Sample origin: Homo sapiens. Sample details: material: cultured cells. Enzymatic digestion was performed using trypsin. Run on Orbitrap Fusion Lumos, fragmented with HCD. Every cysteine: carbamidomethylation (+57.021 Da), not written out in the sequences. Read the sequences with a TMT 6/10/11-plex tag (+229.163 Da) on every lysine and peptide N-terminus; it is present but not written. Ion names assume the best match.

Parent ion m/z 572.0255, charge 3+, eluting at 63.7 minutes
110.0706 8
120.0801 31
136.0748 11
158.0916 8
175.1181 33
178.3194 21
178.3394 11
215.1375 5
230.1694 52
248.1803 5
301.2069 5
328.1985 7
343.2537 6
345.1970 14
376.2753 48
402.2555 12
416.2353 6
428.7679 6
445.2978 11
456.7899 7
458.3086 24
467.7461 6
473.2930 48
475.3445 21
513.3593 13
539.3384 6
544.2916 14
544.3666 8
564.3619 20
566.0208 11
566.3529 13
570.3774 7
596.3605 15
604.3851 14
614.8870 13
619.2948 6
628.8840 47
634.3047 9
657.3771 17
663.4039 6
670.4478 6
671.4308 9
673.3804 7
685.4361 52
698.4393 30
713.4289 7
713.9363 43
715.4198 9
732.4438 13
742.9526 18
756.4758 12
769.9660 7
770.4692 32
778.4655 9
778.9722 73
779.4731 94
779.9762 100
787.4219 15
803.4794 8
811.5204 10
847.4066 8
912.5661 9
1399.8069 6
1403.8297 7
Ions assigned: 175.1181 = y1 +R, 458.3086 = y4 +LGL, 345.1970 = b1 +D, 416.2353 = b2 +A, 544.2916 = b3 +Q, 657.3771 = b4 +L, 770.4692 = b5 +I, 564.3619 = b6 2+ +K, 628.8840 = b7 2+ +E, 713.9363 = b9 2+ +LG, 158.0916 = y1-NH3, 328.1985 = y3-NH3, 566.0208 = precursor-H2O 3+, 566.3529 = precursor-NH3 3+, 230.1694 = whole tag
What it could be:
1. DAQLIKELGLR | almost certain, 99%
Mods: only the fixed ones; Calculated mass: 1713.0554 Da; Precursor error: -0.5 ppm; Cleavages seen: 9 of 10; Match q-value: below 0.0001; Precursor neutral mass: 1713.055 Da